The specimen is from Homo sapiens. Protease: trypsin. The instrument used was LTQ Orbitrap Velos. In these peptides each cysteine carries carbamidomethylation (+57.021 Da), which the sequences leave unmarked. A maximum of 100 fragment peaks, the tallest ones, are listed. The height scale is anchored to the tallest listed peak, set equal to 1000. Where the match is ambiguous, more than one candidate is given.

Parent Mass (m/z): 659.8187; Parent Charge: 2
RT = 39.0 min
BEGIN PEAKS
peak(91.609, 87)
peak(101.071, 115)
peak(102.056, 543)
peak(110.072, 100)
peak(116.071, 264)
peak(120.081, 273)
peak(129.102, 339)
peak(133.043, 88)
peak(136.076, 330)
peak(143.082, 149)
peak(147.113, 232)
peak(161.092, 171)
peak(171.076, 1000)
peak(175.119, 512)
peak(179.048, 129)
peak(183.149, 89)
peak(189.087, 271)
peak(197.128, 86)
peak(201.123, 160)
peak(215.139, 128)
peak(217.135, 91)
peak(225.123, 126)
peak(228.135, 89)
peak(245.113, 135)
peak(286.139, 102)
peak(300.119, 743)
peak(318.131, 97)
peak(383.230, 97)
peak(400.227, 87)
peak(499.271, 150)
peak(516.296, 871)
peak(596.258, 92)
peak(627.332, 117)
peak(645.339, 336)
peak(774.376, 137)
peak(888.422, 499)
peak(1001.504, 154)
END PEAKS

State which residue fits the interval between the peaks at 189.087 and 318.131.
The step is 129.044; glutamate (E) has residue mass 129.043 and matches it.

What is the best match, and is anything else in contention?
1. STELNEEPLMR (prob. 99%)

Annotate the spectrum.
{"102.056": "imm. E", "161.092": "a2", "171.076": "b2-H2O", "175.119": "y1", "189.087": "b2", "228.135": "int. LN", "300.119": "b3-H2O", "318.131": "b3", "499.271": "y4-NH3", "516.296": "y4", "627.332": "y5-H2O", "645.339": "y5", "774.376": "y6", "888.422": "y7", "1001.504": "y8"}

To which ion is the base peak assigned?
m/z 171.076 is labelled b2-H2O, which refers to the first 2 residues (ST), charge 1+ after loss of water.

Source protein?
Collagen alpha-3(VI) chain (COL6A3, P12111), residues 2801 to 2811.